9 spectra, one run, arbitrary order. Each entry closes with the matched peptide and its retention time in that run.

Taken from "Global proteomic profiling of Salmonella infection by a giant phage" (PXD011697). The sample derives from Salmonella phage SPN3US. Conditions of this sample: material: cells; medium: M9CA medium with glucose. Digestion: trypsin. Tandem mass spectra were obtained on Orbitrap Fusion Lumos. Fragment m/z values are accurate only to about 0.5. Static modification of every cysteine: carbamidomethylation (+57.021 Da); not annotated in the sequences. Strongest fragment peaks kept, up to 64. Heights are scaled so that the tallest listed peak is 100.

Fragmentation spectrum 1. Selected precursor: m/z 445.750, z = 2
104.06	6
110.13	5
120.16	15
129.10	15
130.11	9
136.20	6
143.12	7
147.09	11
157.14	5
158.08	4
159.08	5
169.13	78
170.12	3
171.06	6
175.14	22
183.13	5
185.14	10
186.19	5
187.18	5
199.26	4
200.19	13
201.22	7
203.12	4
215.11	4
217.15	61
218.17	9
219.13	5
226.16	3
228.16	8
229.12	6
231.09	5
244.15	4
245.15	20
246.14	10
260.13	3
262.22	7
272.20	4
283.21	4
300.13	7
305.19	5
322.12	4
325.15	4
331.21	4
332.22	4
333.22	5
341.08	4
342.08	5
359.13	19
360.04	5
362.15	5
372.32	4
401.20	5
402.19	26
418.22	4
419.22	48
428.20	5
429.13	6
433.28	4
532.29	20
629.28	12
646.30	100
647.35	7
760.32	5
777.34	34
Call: LMNLPFR
ID confidence: 99%
Fragment matches:
104.06	6	Imm-M
110.13	5	none
120.16	15	Imm-F
129.10	15	none
130.11	9	none
136.20	6	none
143.12	7	none
147.09	11	none
157.14	5	y1-H2O
158.08	4	none
159.08	5	none
169.13	78	none
170.12	3	none
171.06	6	none
175.14	22	y1
183.13	5	none
185.14	10	none
186.19	5	none
187.18	5	none
199.26	4	none
200.19	13	none
201.22	7	none
203.12	4	none
215.11	4	none
217.15	61	a2
218.17	9	none
219.13	5	none
226.16	3	none
228.16	8	none
229.12	6	none
231.09	5	none
244.15	4	none
245.15	20	b2
246.14	10	none
260.13	3	none
262.22	7	none
272.20	4	none
283.21	4	none
300.13	7	none
305.19	5	y2-NH3
322.12	4	y2
325.15	4	none
331.21	4	a3
332.22	4	none
333.22	5	none
341.08	4	b3-H2O
342.08	5	b3-NH3
359.13	19	b3
360.04	5	b3+i
362.15	5	none
372.32	4	none
401.20	5	y3-H2O
402.19	26	y3-NH3
418.22	4	none
419.22	48	y3
428.20	5	none
429.13	6	none
433.28	4	none
532.29	20	y4
629.28	12	y5-NH3
646.30	100	y5
647.35	7	y5+i
760.32	5	y6-NH3
777.34	34	y6
RT (min): 58.0

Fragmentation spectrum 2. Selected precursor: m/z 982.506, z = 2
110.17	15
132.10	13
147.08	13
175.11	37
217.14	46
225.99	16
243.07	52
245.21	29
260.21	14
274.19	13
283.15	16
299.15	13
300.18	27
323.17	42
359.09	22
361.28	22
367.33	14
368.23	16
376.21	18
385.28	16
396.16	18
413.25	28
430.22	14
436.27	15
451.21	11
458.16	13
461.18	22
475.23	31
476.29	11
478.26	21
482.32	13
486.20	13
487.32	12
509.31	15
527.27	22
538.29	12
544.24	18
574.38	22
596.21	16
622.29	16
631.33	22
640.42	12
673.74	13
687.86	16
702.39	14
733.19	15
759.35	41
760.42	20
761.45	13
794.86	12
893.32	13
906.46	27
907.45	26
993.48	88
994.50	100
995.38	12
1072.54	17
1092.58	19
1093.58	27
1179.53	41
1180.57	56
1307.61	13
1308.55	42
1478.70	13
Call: MLNQGLQSVSFGQVNSVR
ID confidence: 99%
Fragment matches:
110.17	15	none
132.10	13	none
147.08	13	none
175.11	37	y1
217.14	46	a2
225.99	16	none
243.07	52	none
245.21	29	b2
260.21	14	none
274.19	13	y2
283.15	16	none
299.15	13	none
300.18	27	none
323.17	42	none
359.09	22	b3
361.28	22	y3
367.33	14	none
368.23	16	none
376.21	18	none
385.28	16	none
396.16	18	none
413.25	28	none
430.22	14	none
436.27	15	none
451.21	11	none
458.16	13	y4-NH3
461.18	22	none
475.23	31	y4
476.29	11	y4+i
478.26	21	none
482.32	13	none
486.20	13	none
487.32	12	none
509.31	15	none
527.27	22	b5-NH3
538.29	12	none
544.24	18	b5
574.38	22	y5
596.21	16	none
622.29	16	none
631.33	22	none
640.42	12	b6-NH3
673.74	13	none
687.86	16	none
702.39	14	y6
733.19	15	none
759.35	41	y7
760.42	20	y7+i
761.45	13	none
794.86	12	none
893.32	13	none
906.46	27	y8
907.45	26	none
993.48	88	y9
994.50	100	none
995.38	12	none
1072.54	17	none
1092.58	19	y10
1093.58	27	none
1179.53	41	y11
1180.57	56	none
1307.61	13	y12
1308.55	42	none
1478.70	13	none
RT (min): 70.8

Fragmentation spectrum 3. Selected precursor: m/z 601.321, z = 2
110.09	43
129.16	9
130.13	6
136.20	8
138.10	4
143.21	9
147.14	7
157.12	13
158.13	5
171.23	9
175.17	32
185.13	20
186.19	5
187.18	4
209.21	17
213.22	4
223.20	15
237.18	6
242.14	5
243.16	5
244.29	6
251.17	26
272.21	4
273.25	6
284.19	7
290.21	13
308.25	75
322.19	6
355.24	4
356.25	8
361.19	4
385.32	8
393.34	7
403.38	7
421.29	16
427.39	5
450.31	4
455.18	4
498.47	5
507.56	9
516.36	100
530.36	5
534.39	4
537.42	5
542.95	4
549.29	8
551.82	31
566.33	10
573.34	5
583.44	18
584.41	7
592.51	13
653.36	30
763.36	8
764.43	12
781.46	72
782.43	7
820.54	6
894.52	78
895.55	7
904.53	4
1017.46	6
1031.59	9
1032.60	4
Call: VAHLQSYIDR
ID confidence: 99%
Fragment matches:
110.09	43	Imm-H
129.16	9	none
130.13	6	none
136.20	8	Imm-Y
138.10	4	none
143.21	9	a2
147.14	7	none
157.12	13	y1-H2O
158.13	5	none
171.23	9	b2
175.17	32	y1
185.13	20	none
186.19	5	none
187.18	4	none
209.21	17	none
213.22	4	none
223.20	15	none
237.18	6	none
242.14	5	none
243.16	5	none
244.29	6	none
251.17	26	none
272.21	4	y2-H2O
273.25	6	y2-NH3
284.19	7	none
290.21	13	y2 or b3-H2O
308.25	75	b3
322.19	6	none
355.24	4	none
356.25	8	none
361.19	4	none
385.32	8	y3-H2O
393.34	7	a4
403.38	7	none
421.29	16	b4
427.39	5	none
450.31	4	none
455.18	4	none
498.47	5	none
507.56	9	y8-H2O²⁺
516.36	100	y8²⁺
530.36	5	none
534.39	4	none
537.42	5	none
542.95	4	none
549.29	8	none
551.82	31	y9²⁺
566.33	10	y4
573.34	5	none
583.44	18	none
584.41	7	none
592.51	13	precursor-H2O²⁺
653.36	30	y5
763.36	8	y6-H2O
764.43	12	y6-NH3
781.46	72	y6
782.43	7	none
820.54	6	none
894.52	78	y7
895.55	7	none
904.53	4	none
1017.46	6	none
1031.59	9	y8
1032.60	4	y8+i
RT (min): 51.7

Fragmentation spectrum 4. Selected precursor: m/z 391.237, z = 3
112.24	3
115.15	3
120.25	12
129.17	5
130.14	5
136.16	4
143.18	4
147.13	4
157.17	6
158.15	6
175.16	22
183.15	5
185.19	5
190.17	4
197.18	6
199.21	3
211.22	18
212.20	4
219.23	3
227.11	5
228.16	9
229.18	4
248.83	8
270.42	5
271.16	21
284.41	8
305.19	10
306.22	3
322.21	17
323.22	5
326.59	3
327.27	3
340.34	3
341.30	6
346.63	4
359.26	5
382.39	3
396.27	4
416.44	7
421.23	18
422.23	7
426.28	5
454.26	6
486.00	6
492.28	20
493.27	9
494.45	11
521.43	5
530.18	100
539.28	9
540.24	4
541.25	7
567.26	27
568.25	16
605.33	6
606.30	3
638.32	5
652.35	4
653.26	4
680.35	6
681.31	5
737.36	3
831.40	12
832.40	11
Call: IARPELAVFR
ID confidence: 99%
Fragment matches:
112.24	3	none
115.15	3	none
120.25	12	Imm-F
129.17	5	none
130.14	5	none
136.16	4	none
143.18	4	none
147.13	4	none
157.17	6	none
158.15	6	none
175.16	22	y1
183.15	5	none
185.19	5	b2
190.17	4	none
197.18	6	none
199.21	3	none
211.22	18	y3²⁺
212.20	4	none
219.23	3	none
227.11	5	none
228.16	9	none
229.18	4	none
248.83	8	none
270.42	5	none
271.16	21	none
284.41	8	b5²⁺
305.19	10	y2-NH3
306.22	3	none
322.21	17	y2
323.22	5	none
326.59	3	none
327.27	3	none
340.34	3	none
341.30	6	b3
346.63	4	none
359.26	5	none
382.39	3	none
396.27	4	none
416.44	7	none
421.23	18	y3
422.23	7	y3+i
426.28	5	none
454.26	6	none
486.00	6	none
492.28	20	y4
493.27	9	none
494.45	11	y8²⁺
521.43	5	none
530.18	100	y9²⁺
539.28	9	none
540.24	4	none
541.25	7	none
567.26	27	b5
568.25	16	none
605.33	6	y5
606.30	3	y5+i
638.32	5	none
652.35	4	none
653.26	4	none
680.35	6	b6
681.31	5	none
737.36	3	none
831.40	12	y7
832.40	11	none
RT (min): 51.5

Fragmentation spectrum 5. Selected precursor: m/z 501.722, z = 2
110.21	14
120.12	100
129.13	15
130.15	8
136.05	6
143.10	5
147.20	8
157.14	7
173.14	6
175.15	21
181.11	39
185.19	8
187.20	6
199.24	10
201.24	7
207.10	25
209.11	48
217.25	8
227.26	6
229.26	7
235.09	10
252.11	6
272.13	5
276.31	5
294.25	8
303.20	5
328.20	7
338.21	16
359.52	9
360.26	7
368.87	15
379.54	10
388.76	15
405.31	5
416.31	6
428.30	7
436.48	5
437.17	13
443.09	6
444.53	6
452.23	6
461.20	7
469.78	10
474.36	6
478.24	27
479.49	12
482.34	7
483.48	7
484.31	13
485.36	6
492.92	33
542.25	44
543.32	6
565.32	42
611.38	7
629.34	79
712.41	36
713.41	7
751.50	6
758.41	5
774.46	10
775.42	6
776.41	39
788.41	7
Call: EPFSGM[+15.9949]YR
ID confidence: 99%
Fragment matches:
110.21	14	none
120.12	100	Imm-F
129.13	15	none
130.15	8	none
136.05	6	Imm-Y
143.10	5	none
147.20	8	none
157.14	7	y1-H2O
173.14	6	none
175.15	21	y1
181.11	39	none
185.19	8	none
187.20	6	none
199.24	10	a2
201.24	7	none
207.10	25	none
209.11	48	b2-H2O
217.25	8	none
227.26	6	b2
229.26	7	none
235.09	10	none
252.11	6	none
272.13	5	none
276.31	5	none
294.25	8	none
303.20	5	none
328.20	7	none
338.21	16	y2
359.52	9	none
360.26	7	none
368.87	15	none
379.54	10	none
388.76	15	y6²⁺
405.31	5	none
416.31	6	none
428.30	7	none
436.48	5	none
437.17	13	y7²⁺
443.09	6	none
444.53	6	none
452.23	6	none
461.20	7	b4
469.78	10	none
474.36	6	none
478.24	27	none
479.49	12	none
482.34	7	none
483.48	7	none
484.31	13	none
485.36	6	none
492.92	33	precursor-H2O²⁺
542.25	44	y4
543.32	6	y4+i
565.32	42	none
611.38	7	y5-H2O
629.34	79	y5
712.41	36	none
713.41	7	none
751.50	6	none
758.41	5	y6-H2O
774.46	10	none
775.42	6	none
776.41	39	y6
788.41	7	none
RT (min): 43.4

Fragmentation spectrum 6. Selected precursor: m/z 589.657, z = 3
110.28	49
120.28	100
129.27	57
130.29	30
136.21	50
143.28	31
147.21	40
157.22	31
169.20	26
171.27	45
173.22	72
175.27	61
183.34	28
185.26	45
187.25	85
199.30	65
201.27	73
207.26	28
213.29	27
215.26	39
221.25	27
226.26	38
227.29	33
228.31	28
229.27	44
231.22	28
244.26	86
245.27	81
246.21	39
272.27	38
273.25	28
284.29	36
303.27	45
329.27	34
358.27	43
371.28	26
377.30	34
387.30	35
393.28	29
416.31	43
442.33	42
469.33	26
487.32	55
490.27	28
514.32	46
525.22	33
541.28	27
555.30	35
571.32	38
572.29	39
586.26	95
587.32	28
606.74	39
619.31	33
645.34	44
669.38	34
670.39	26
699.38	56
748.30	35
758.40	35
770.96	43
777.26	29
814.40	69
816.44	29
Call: DGVGLLPTSLDIVENPK
ID confidence: 99%
Fragment matches:
110.28	49	none
120.28	100	none
129.27	57	none
130.29	30	none
136.21	50	none
143.28	31	none
147.21	40	y1
157.22	31	none
169.20	26	none
171.27	45	none
173.22	72	b2
175.27	61	none
183.34	28	none
185.26	45	none
187.25	85	none
199.30	65	none
201.27	73	none
207.26	28	none
213.29	27	none
215.26	39	none
221.25	27	none
226.26	38	none
227.29	33	none
228.31	28	none
229.27	44	none
231.22	28	none
244.26	86	y2
245.27	81	none
246.21	39	none
272.27	38	b3
273.25	28	none
284.29	36	none
303.27	45	none
329.27	34	b4
358.27	43	y3
371.28	26	none
377.30	34	b8²⁺
387.30	35	none
393.28	29	none
416.31	43	none
442.33	42	b5
469.33	26	y4-H2O
487.32	55	y4
490.27	28	none
514.32	46	none
525.22	33	none
541.28	27	none
555.30	35	b6
571.32	38	none
572.29	39	none
586.26	95	y5
587.32	28	y5+i
606.74	39	y11²⁺
619.31	33	none
645.34	44	none
669.38	34	none
670.39	26	none
699.38	56	y6
748.30	35	none
758.40	35	none
770.96	43	none
777.26	29	none
814.40	69	y7
816.44	29	none
RT (min): 84.7

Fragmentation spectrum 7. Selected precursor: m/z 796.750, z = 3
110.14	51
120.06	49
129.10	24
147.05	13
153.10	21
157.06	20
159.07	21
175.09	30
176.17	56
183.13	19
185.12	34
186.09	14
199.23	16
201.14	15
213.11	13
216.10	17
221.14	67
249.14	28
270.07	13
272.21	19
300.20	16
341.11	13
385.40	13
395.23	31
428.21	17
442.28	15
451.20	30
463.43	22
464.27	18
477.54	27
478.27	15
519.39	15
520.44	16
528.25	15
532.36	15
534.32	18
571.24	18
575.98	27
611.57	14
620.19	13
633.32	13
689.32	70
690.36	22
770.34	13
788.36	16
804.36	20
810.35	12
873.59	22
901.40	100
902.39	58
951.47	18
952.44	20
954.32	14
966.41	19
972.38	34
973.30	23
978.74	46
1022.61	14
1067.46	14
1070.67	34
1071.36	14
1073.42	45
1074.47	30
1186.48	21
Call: FTPSPLHDGLHLTAPDGSSALVR
ID confidence: 99%
Fragment matches:
110.14	51	Imm-H
120.06	49	Imm-F
129.10	24	none
147.05	13	none
153.10	21	none
157.06	20	y1-H2O
159.07	21	none
175.09	30	y1
176.17	56	none
183.13	19	none
185.12	34	none
186.09	14	none
199.23	16	none
201.14	15	none
213.11	13	none
216.10	17	none
221.14	67	a2
249.14	28	b2
270.07	13	none
272.21	19	none
300.20	16	none
341.11	13	none
385.40	13	none
395.23	31	none
428.21	17	none
442.28	15	none
451.20	30	y9²⁺
463.43	22	none
464.27	18	none
477.54	27	none
478.27	15	none
519.39	15	none
520.44	16	none
528.25	15	y5-NH3 or y11-H2O²⁺
532.36	15	none
534.32	18	none
571.24	18	none
575.98	27	none
611.57	14	none
620.19	13	none
633.32	13	none
689.32	70	y7
690.36	22	y7+i
770.34	13	none
788.36	16	none
804.36	20	y8
810.35	12	none
873.59	22	y17²⁺
901.40	100	y9
902.39	58	y9+i
951.47	18	none
952.44	20	b9
954.32	14	none
966.41	19	b19²⁺
972.38	34	y10
973.30	23	y10+i
978.74	46	y19²⁺
1022.61	14	none
1067.46	14	none
1070.67	34	y21²⁺
1071.36	14	none
1073.42	45	y11
1074.47	30	y11+i
1186.48	21	y12
RT (min): 65.7

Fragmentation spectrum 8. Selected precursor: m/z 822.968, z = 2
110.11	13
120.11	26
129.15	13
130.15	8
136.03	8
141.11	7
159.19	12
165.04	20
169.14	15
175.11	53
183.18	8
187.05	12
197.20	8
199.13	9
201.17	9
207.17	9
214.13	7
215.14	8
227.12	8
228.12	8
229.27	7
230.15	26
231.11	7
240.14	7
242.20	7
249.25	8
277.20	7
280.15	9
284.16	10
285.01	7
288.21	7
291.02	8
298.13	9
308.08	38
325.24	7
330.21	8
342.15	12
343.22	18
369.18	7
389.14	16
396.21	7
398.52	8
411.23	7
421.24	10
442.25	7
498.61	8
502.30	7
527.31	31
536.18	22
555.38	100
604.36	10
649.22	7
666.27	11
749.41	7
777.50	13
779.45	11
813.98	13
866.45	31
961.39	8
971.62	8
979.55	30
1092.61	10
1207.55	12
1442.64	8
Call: FCLDLLSLRPAAIR
ID confidence: 99%
Fragment matches:
110.11	13	none
120.11	26	none
129.15	13	none
130.15	8	none
136.03	8	none
141.11	7	none
159.19	12	none
165.04	20	none
169.14	15	none
175.11	53	y1
183.18	8	none
187.05	12	none
197.20	8	none
199.13	9	none
201.17	9	none
207.17	9	none
214.13	7	none
215.14	8	none
227.12	8	none
228.12	8	none
229.27	7	none
230.15	26	none
231.11	7	none
240.14	7	none
242.20	7	none
249.25	8	none
277.20	7	none
280.15	9	a2
284.16	10	none
285.01	7	none
288.21	7	y2
291.02	8	b2-NH3
298.13	9	none
308.08	38	b2
325.24	7	none
330.21	8	none
342.15	12	y3-NH3
343.22	18	none
369.18	7	none
389.14	16	none
396.21	7	none
398.52	8	none
411.23	7	none
421.24	10	b3
442.25	7	y8²⁺
498.61	8	none
502.30	7	none
527.31	31	y5
536.18	22	b4
555.38	100	y10²⁺
604.36	10	none
649.22	7	b5
666.27	11	y6-NH3
749.41	7	y13²⁺
777.50	13	none
779.45	11	y7-NH3
813.98	13	precursor-H2O²⁺
866.45	31	y8-NH3
961.39	8	none
971.62	8	none
979.55	30	y9-NH3
1092.61	10	y10-NH3
1207.55	12	y11-NH3
1442.64	8	none
RT (min): 85.6

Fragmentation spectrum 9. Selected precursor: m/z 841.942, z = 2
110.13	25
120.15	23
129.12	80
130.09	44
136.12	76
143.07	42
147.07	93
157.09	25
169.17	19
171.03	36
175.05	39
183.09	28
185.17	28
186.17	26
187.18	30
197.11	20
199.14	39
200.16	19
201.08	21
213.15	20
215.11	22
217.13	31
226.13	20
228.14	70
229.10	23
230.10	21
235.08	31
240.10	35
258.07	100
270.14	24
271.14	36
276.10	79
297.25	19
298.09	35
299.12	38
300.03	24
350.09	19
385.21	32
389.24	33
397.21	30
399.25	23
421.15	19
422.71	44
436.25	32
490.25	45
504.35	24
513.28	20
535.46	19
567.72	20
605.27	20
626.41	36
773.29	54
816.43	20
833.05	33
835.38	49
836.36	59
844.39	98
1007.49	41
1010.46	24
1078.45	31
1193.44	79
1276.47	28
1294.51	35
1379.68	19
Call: RVEQLFAYADTIEK
ID confidence: 99%
Fragment matches:
110.13	25	none
120.15	23	Imm-F
129.12	80	a1 or y1-H2O
130.09	44	none
136.12	76	Imm-Y
143.07	42	none
147.07	93	y1
157.09	25	none
169.17	19	none
171.03	36	none
175.05	39	none
183.09	28	none
185.17	28	none
186.17	26	none
187.18	30	none
197.11	20	none
199.14	39	none
200.16	19	none
201.08	21	none
213.15	20	none
215.11	22	none
217.13	31	none
226.13	20	none
228.14	70	a2
229.10	23	none
230.10	21	none
235.08	31	none
240.10	35	none
258.07	100	none
270.14	24	none
271.14	36	none
276.10	79	y2
297.25	19	none
298.09	35	none
299.12	38	none
300.03	24	none
350.09	19	none
385.21	32	b3
389.24	33	y3
397.21	30	none
399.25	23	none
421.15	19	none
422.71	44	b7²⁺
436.25	32	none
490.25	45	y4
504.35	24	b8²⁺
513.28	20	b4
535.46	19	none
567.72	20	none
605.27	20	y5
626.41	36	b5
773.29	54	b6
816.43	20	a7
833.05	33	precursor-H2O²⁺
835.38	49	none
836.36	59	none
844.39	98	b7
1007.49	41	b8
1010.46	24	none
1078.45	31	b9
1193.44	79	b10
1276.47	28	none
1294.51	35	b11
1379.68	19	a12
RT (min): 63.8